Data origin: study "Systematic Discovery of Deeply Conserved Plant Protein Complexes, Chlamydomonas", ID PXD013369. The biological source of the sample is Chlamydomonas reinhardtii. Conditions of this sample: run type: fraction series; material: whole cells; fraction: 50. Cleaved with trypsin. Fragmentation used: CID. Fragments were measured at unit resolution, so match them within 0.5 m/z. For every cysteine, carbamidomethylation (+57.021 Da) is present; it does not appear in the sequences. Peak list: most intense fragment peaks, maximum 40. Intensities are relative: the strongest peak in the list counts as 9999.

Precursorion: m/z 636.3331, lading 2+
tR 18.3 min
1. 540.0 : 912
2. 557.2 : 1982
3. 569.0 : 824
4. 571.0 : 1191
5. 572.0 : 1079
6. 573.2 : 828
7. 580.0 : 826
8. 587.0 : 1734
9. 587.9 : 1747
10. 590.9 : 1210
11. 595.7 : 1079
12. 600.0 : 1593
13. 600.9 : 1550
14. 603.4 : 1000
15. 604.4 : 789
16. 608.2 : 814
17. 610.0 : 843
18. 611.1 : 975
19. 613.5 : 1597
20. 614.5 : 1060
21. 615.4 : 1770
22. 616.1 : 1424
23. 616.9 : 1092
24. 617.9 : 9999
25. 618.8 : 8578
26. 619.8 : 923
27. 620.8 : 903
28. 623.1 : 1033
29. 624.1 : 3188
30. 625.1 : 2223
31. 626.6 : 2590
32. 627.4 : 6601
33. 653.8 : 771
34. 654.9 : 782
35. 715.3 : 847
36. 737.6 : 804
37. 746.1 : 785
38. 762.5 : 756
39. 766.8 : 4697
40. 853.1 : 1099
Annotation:
mz,ion
557.2,y5
627.4,precursor-18^2
715.3,b7
Peptide candidates:
* LTAATEQPSTPR | 0.90
Chemical formula: C53H90N16O20 | Theoretical neutral mass: 1270.6517 Da | Mass error: -0.1 ppm | Source protein: EF-hand domain-containing protein (CHLRE_02g141700v5, A0A2K3E450) | Precursor neutral mass: 1270.652 Da | Stretches of unproven order: L1-Q7, P8-R12